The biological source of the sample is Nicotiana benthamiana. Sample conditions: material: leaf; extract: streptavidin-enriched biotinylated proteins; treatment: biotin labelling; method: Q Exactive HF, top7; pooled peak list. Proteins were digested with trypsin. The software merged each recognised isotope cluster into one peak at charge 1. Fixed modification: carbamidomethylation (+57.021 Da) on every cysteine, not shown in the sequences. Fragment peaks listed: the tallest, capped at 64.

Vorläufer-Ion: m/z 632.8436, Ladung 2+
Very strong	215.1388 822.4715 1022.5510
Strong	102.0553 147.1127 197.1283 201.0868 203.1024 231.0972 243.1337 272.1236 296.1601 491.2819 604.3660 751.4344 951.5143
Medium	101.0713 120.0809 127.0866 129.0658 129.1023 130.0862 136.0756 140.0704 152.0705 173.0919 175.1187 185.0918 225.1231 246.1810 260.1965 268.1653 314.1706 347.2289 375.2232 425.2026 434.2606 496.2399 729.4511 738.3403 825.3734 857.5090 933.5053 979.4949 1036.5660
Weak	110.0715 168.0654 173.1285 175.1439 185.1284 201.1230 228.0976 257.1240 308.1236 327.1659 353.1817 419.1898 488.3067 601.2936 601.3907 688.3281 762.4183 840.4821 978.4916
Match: EIAEAFLGSTVK, near certain
Mods: none; Calculated monoisotopic mass: 1263.6711 Da; Bond coverage: 10 of 11; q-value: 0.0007; Residues whose order the peaks leave open: E1-I2
Assignments:
ion	m/z
a1	102.0553
imm(F)	120.0809
y1-H2O	129.1023
y1-NH3	130.0862
y1	147.1127
internal AE-CO	173.0919
internal TV-CO	173.1285
internal IA	185.1284
internal AE	201.0868
internal TV	201.1230
a2	215.1388
b2-H2O	225.1231
b2	243.1337
y2	246.1810
internal AEA	272.1236
b3-H2O	296.1601
b3	314.1706
y3	347.2289
internal AEAF	419.1898
b4-H2O	425.2026
y4	434.2606
y5	491.2819
b5-H2O	496.2399
y6	604.3660
y7	751.4344
y8	822.4715
y9-H2O	933.5053
y9	951.5143
y10	1022.5510